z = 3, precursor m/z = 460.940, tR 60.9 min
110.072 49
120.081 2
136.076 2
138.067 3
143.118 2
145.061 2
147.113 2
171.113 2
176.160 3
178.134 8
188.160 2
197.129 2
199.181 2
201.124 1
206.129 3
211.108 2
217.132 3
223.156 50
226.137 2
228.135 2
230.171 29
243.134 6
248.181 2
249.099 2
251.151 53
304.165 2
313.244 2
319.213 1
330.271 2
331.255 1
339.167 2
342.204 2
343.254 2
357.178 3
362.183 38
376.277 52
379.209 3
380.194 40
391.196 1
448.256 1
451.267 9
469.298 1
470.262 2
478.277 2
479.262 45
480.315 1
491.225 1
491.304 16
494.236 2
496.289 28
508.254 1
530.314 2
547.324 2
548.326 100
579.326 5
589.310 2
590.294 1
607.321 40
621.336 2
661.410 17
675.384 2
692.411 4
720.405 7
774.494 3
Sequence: HIEVQLLGDK(+229.16)
Match confidence: 99%
Close rivals: none close
Elemental formula: C59[13C]4H106N15[15N]O18
Protein: Pyruvate carboxylase (Pcb, Q0E9E2)
Location: 246-255
Taxon: Drosophila melanogaster
Observed mass: 1379.798 Da
Order taken from the database: H1-I2
Explained peaks:
  110.072 immonium H
  143.118 int(LG-28)
  171.113 int(LG)
  223.156 a(2)
  228.135 int(VQ)
  230.171 tag ion
  243.134 int(IE)
  251.151 b(2)
  304.165 b(5)^2
  339.167 int(EVQ-18)
  342.204 int(IEV)
  357.178 int(EVQ)
  362.183 b(3)-18
  376.277 y(1)
  380.194 b(3)
  451.267 a(4)
  470.262 int(IEVQ)
  479.262 b(4)
  491.304 y(2)
  530.314 y(3)-18
  548.326 y(3)
  579.326 a(5)
  589.310 b(5)-18
  590.294 b(5)-17
  607.321 b(5)
  661.410 y(4)
  692.411 a(6)
  720.405 b(6)
  774.494 y(5)

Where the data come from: The biological material was derived from Drosophila melanogaster. Sample details: extract: iPOND streptavidin pull-down of EdU-labelled nascent chromatin; multiplexed conditions: EdU pulse and thymidine chase replicates. For digestion, trypsin was used. How were the ions fragmented? By HCD.